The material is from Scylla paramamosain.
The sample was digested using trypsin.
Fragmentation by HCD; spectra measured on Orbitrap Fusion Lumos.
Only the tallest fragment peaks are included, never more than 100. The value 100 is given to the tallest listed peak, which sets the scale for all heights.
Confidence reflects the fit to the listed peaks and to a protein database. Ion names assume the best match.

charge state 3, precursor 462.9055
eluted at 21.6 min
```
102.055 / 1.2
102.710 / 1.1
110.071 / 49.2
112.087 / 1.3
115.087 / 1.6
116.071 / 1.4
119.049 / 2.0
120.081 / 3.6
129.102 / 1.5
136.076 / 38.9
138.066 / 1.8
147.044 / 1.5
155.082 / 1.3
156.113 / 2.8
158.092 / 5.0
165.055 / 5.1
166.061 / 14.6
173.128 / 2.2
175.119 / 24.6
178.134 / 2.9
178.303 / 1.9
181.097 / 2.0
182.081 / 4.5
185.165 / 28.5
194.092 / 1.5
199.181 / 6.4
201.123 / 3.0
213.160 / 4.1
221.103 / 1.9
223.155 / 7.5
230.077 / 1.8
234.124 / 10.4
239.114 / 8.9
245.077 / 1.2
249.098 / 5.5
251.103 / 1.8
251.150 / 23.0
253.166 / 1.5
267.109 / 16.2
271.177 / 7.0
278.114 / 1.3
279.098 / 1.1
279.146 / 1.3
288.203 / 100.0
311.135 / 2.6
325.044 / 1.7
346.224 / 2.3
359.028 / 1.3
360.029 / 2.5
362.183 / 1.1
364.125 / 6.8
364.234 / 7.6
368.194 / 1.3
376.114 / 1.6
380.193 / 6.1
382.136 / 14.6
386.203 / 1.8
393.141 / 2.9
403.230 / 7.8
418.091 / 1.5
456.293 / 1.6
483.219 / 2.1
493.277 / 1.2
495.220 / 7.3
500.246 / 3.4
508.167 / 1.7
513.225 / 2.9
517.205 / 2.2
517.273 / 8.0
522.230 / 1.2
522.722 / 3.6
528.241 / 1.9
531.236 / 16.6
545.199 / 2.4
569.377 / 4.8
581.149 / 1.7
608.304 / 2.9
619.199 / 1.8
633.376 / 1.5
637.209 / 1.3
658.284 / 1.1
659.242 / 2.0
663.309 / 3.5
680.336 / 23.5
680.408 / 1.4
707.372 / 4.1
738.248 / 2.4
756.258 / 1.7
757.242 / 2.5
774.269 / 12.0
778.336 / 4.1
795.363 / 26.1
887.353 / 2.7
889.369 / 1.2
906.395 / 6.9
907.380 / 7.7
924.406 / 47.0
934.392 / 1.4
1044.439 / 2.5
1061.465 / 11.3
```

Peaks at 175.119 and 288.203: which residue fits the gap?
Spacing 113.084 -> leucine or isoleucine (L/I), residue mass 113.084.

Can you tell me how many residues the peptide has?
11 residues.

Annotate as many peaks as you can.
175.119,y1
288.203,y2
403.230,y3
517.273,y4
680.336,y5
795.363,y6
924.406,y7
1061.465,y8
531.236,y8++
213.160,b2
707.372,b6
158.092,y1-NH3
271.177,y2-NH3
386.203,y3-NH3
500.246,y4-NH3
663.309,y5-NH3
778.336,y6-NH3
906.395,y7-H2O
907.380,y7-NH3
1044.439,y8-NH3
522.230,y8-H2O++
522.722,y8-NH3++
185.165,a2
223.155,internal IH-CO
230.077,internal ND
239.114,internal HE-CO
245.077,internal ED
249.098,internal HE-H2O
251.103,internal DY-CO
251.150,internal IH
267.109,internal HE
278.114,internal YN
279.098,internal DY
362.183,internal IHE-H2O
364.125,internal HED-H2O
364.234,internal IIH
380.193,internal IHE
382.136,internal HED
393.141,internal DYN
493.277,internal IIHE
495.220,internal IHED
508.167,internal DYND
545.199,internal HEDY
102.055,E immonium
110.071,H immonium
112.087,R-NH3 immonium
136.076,Y immonium

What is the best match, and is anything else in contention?
1. VIIHEDYNDLR (0.99)

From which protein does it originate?
Peptidase S1 domain-containing protein (O3P69_014856, A0AAW0TZH5), residues 454 to 464 (other genes whose proteins hold it: 1).

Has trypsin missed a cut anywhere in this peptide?
None present.

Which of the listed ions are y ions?
y1, y2, y3, y4, y5, y6, y7 and y8.